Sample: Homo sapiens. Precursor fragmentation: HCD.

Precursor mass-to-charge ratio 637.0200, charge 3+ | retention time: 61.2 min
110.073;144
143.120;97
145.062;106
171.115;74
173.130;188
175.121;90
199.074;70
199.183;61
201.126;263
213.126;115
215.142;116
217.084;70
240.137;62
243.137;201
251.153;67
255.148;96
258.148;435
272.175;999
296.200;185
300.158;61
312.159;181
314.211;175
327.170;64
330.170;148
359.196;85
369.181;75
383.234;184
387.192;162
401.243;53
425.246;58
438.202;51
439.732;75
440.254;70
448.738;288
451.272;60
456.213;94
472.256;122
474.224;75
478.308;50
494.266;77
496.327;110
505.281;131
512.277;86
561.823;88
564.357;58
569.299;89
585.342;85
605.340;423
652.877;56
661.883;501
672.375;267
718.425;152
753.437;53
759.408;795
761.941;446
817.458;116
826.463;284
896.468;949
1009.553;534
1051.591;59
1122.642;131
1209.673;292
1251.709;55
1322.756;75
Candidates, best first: {"SGLESIISIIHSSLAEPR": "99%"}
Molecular formula: C83H141N23O28; Calculated mass: 1908.0316 Da; Matched intensity: 90%; Protein's organism: Homo sapiens; Observed mass: 1908.038 Da
Fragment annotation: 110.073: immonium H | 143.120: int GL-CO | 145.062: b2 | 171.115: int GL | 173.130: int SI-CO | 175.121: y1 | 199.074: int ES-H2O | 201.126: int SI | 215.142: int LE-CO | 217.084: int ES | 240.137: b3-H2O | 243.137: int LE | 251.153: int IH | 255.148: y2-NH3 | 258.148: b3 | 272.175: y2 | 296.200: int SII-H2O | 300.158: int GLE | 312.159: int LES-H2O | 314.211: int SII | 330.170: int LES | 359.196: a4 | 369.181: b4-H2O | 387.192: b4 | 401.243: int SIIS | 439.732: y8-H2O^2+ | 448.738: y8^2+ | 451.272: int SIIH | 456.213: b5-H2O | 472.256: y4 | 474.224: b5 | 505.281: y9^2+ | 561.823: y10^2+ | 569.299: b6-H2O | 585.342: y5 | 605.340: y11^2+ | 652.877: y12-H2O^2+ | 661.883: y12^2+ | 672.375: y6 | 718.425: y13^2+ | 759.408: y7 | 761.941: y14^2+ | 817.458: y15-H2O^2+ | 826.463: y15^2+ | 896.468: y8 | 1009.553: y9 | 1122.642: y10 | 1209.673: y11 | 1322.756: y12